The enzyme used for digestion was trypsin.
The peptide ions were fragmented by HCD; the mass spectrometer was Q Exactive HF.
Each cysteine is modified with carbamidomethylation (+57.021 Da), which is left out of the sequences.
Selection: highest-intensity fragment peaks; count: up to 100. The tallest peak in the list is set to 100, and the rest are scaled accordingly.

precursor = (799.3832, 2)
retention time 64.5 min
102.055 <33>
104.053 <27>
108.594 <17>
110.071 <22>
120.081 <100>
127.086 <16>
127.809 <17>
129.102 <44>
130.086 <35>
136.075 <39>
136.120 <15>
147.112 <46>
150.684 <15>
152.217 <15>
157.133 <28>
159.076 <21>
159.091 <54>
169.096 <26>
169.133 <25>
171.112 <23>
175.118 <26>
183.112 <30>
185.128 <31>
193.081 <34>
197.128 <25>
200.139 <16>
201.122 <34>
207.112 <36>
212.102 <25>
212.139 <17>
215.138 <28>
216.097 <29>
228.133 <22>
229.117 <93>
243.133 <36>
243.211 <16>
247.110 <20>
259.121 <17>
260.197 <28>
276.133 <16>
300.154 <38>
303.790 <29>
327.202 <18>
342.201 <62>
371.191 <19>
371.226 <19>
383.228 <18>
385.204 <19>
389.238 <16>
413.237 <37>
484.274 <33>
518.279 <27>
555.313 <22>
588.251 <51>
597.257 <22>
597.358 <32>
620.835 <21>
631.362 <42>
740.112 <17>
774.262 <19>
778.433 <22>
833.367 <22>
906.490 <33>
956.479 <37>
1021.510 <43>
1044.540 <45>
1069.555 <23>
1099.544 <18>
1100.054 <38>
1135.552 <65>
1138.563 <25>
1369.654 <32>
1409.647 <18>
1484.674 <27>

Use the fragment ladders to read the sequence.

A neutral mass of 1596.752 Da follows from the precursor at m/z 799.3832 with charge 2+.

y ladder, starting at 19.018 for water plus a proton, read from the C-terminus:
y1 147.112: +128.094 = K
y2 260.197: +113.085 = L/I
y3 389.238: +129.041 = E
y4 518.279: +129.041 = E
y5 631.362: +113.083 = L/I
y6 778.433: +147.071 = F
y7 906.490: +128.057 = Q
y8 1021.510: +115.020 = D
y9 1135.552: +114.042 = N
y11 1369.654: +234.102 = a gap that fits A + Y, or F + S, or H + P (order open)
y12 1484.674: +115.020 = D
How far from the last y ion to MH+? 113.09 = L/I

Partial sequence: LD(234.102 Da)NDQFLEELK. L is written for L/I.

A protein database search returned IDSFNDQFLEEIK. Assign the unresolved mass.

SF weighs 234.100, for the gap of 234.102.
The whole peptide comes to 1596.767 Da, against 1596.752 measured.

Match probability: 0.90
Interpreted peaks: 102.055 = Imm-E, 120.081 = Imm-F, 129.102 = y1-H2O, 130.086 = y1-NH3, 147.112 = y1, 201.122 = a2, 229.117 = b2, 260.197 = y2, 371.226 = y3-H2O, 389.238 = y3, 518.279 = y4, 631.362 = y5, 778.433 = y6, 906.490 = y7, 1021.510 = y8, 1135.552 = y9, 1369.654 = y11, 1484.674 = y12